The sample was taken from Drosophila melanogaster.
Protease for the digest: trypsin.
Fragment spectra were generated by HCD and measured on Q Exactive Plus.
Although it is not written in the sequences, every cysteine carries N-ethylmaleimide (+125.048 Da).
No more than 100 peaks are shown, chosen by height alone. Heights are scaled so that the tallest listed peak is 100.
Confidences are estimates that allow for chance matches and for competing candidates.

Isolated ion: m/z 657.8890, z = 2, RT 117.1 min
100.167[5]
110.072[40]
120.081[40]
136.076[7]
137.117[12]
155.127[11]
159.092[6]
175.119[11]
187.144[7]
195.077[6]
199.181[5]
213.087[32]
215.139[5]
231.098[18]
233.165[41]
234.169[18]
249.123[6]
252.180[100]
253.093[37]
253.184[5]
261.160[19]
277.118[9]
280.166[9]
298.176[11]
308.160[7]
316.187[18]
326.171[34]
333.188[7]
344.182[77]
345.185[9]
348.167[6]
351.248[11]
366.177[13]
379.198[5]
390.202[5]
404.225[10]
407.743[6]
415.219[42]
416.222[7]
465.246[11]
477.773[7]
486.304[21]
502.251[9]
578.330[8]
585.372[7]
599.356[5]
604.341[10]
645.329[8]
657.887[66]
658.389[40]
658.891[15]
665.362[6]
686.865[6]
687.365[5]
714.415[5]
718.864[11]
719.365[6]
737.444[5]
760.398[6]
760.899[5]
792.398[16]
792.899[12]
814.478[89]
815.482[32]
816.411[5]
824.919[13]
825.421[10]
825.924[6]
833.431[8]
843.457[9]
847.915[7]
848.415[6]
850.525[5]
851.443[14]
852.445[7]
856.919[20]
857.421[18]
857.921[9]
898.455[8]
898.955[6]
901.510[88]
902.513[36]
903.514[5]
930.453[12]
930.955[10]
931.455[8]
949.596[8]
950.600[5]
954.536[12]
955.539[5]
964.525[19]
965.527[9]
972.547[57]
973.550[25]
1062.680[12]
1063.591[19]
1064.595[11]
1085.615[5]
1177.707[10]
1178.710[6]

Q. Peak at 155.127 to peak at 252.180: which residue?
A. Delta = 97.053; match: proline (P) (residue mass 97.053).

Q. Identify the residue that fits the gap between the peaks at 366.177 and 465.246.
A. The separation is 99.069, consistent with valine (V) at residue mass 99.068.

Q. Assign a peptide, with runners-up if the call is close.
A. HDIVLSWIVPK[Label:13C(6)15N(2)]
Conf.: 99%

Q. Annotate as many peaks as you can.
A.
ion	m/z
y2	252.180
p(2+)	657.887
p(2+) 13C	658.389
H immonium	110.072
b2	253.093
b8	964.525
b9	1063.591
y2-H2O	234.169
p(2+) 13C2	658.891
b7	851.443
b3	366.177
y9	1062.680
y1-H2O	137.117
b4	465.246
y3	351.248
b9 13C	1064.595
y1	155.127
y10	1177.707
b8 13C	965.527
y8	949.596
b5	578.330
b7-H2O	833.431
b6(2+)	333.188
b7 13C	852.445
b3-H2O	348.167
W immonium	159.092
b6	665.362
y10 13C	1178.710
y6	737.444
y7	850.525
y8 13C	950.600
y2 13C	253.184

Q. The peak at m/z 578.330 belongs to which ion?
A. The peak at m/z 578.330 comes from b5, that is, the first 5 residues (HDIVL), charge 1+.

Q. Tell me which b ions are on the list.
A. b2, b3, b4, b5, b6, b7, b8 and b9.

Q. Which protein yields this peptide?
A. Apoptosis inhibitor 5 homolog (cass, Q9V431), residues 441 to 451.